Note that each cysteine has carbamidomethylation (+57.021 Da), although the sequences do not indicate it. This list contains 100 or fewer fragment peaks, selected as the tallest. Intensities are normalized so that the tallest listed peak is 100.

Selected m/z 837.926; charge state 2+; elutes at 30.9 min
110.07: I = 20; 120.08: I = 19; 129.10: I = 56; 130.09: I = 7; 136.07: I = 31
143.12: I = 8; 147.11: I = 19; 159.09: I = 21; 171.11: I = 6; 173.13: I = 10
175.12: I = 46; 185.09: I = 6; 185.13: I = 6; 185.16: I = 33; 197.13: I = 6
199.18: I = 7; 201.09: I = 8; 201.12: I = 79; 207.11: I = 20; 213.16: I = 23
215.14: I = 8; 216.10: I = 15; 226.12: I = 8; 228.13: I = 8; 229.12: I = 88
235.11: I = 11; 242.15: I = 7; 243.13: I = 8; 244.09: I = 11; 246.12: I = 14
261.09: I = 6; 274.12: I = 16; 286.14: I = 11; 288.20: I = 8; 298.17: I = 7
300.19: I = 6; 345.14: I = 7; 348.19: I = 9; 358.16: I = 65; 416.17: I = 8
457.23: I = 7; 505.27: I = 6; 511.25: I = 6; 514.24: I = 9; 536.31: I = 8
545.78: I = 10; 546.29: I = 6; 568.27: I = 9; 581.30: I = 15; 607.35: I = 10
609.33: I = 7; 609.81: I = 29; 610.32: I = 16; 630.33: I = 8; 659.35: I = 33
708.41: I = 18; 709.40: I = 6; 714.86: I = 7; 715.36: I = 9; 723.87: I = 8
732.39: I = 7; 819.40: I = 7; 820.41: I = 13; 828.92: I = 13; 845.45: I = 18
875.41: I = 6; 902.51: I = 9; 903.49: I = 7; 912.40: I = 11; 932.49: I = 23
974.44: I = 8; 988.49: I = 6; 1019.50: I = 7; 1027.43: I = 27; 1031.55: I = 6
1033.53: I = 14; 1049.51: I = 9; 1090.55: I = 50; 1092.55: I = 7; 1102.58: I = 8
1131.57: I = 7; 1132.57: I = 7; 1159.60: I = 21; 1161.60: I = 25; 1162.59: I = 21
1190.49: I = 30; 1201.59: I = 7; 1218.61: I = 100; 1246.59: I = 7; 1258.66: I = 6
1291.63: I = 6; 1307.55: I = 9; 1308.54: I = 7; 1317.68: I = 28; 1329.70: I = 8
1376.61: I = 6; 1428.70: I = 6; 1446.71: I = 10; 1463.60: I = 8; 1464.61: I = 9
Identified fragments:
175.12 → y_1 +R
288.20 → y_2 +L
536.31 → y_4 +TF
607.35 → y_5 +A
708.41 → y_6 +T
845.45 → y_7 +H
932.49 → y_8 +S
1033.53 → y_9 +T
1090.55 → y_10 +G
545.78 → y_10++
1161.60 → y_11 +A
581.30 → y_11++
1218.61 → y_12 +G
609.81 → y_12++
1317.68 → y_13 +V
659.35 → y_13++
1446.71 → y_14 +E
723.87 → y_14++
229.12 → b_2 +DL
358.16 → b_3 +E
457.23 → b_4 +V
514.24 → b_5 +G
1201.59 → y_12-NH3
1428.70 → y_14-H2O
714.86 → y_14-H2O++
715.36 → y_14-NH3++
201.12 → a_2
828.92 → precursor-H2O++
215.14 → int. LE-CO
228.13 → int. VGA
243.13 → int. LE
286.14 → int. EVG
110.07 → immonium H
120.08 → immonium F
Best candidate: DLEVGAGTSHTATFLR
Probability: 99%
Formula: C72H115N21O25
Calculated monoisotopic mass: 1673.8373 Da
Share of listed intensity explained: 52%
Cleavages seen: 13 of 15
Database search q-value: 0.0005
Neutral mass: 1673.837 Da
Cleavage: one end was not made by the enzyme

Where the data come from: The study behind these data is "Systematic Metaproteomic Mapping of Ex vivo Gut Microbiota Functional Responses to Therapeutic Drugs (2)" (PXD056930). Ex vivo fecal microbiota cultured with drugs; proteins trypsin-digested; label-free nanoLC-MS/MS on C18 tip column, 1 h gradient, Orbitrap Exploris 480, DDA top-15 HCD. Conditions of this sample: organism: human gut metagenome; material: feces (ex vivo cultured gut microbiota). The proteins were cleaved with trypsin. Tandem mass spectra were obtained on Orbitrap Exploris 480 by means of HCD fragmentation.